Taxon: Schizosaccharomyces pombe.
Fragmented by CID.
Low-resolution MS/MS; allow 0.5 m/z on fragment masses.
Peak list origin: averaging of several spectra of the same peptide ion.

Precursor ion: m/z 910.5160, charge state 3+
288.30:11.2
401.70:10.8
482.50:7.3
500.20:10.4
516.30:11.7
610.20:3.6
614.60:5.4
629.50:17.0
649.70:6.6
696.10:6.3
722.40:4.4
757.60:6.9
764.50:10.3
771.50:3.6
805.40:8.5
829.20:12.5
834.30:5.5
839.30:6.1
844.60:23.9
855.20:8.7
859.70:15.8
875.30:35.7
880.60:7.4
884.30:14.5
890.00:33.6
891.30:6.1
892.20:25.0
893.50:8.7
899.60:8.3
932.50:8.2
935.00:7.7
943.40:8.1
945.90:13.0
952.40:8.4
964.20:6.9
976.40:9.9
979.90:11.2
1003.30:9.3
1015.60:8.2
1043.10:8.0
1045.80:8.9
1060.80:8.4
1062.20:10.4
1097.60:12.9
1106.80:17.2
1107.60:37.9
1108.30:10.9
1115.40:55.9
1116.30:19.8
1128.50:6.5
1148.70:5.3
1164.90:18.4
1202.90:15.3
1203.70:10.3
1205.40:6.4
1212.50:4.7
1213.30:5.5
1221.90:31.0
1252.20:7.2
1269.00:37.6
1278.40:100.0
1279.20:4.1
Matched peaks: 288.30 is y2 +LR, 516.30 is y4 +DL, 629.50 is y5 +I, 757.60 is y6 +Q, 844.60 is y7 +S, 764.50 is y14^2+, 1252.20 is y23^2+, 1202.90 is b11, 1107.60 is b21^2+, 1221.90 is b23^2+ +DL, 1278.40 is b24^2+ +L, 880.60 is y16-H2O^2+, 1106.80 is y20-H2O^2+, 482.50 is b5-H2O, 1097.60 is b10-H2O, 891.30 is b17-H2O^2+, 1115.40 is y20^2+ or b10
Ranked matches: {"LLSSVPLEIYSTPVSVLSSQIDLLR": 0.99}
Modified residues: none
Formula: C124H209N29O39
Monoisotopic mass: 2728.5262 Da
Intensity explained: 44%
Cleavages seen: 8 of 24
Source protein: Probable ethanolamine-phosphate cytidylyltransferase (SPAC15E1.05c, Q9UTI6)
Protein's organism: Schizosaccharomyces pombe